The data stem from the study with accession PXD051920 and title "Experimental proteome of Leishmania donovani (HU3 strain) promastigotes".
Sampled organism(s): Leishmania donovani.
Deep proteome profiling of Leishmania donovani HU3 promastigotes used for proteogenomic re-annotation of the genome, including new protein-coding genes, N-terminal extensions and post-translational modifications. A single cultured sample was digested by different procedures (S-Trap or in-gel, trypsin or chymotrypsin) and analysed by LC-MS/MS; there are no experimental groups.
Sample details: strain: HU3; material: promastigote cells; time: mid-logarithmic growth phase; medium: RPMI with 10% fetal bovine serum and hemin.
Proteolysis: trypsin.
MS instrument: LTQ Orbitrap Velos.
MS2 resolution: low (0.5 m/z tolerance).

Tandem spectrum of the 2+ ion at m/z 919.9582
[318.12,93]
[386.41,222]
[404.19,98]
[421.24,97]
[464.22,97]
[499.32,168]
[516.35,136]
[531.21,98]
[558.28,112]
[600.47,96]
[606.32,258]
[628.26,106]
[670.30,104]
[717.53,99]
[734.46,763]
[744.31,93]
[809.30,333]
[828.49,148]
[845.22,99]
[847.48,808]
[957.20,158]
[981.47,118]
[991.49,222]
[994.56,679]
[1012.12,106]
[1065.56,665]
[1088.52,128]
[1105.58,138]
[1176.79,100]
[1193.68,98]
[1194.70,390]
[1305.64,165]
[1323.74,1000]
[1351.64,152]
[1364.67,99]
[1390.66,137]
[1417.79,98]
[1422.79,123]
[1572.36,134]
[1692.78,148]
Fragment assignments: y4 = 404.19, y6 = 606.32, y7 = 734.46, y8 = 847.48, y9 = 994.56, y10 = 1065.56, y11 = 1194.70, y12 = 1323.74, y13 = 1422.79, b5 = 516.35, b10 = 1105.58, b12 = 1364.67, b16 = 1692.78, y12-H2O = 1305.64, b5-NH3 = 499.32, b6-NH3 = 628.26, b8-NH3 = 828.49, b10-NH3 = 1088.52, b13-H2O = 1417.79
Peptide: NSTNVEEAFIQMASGIK 99%
PTMs: none; Chemical formula: C78H127N21O28S; Calculated mass: 1837.8880 Da; Bond coverage: 11 of 16; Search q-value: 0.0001; Measured neutral mass: 1837.902 Da; Residues the ladder does not order: N1-N4, S14-I16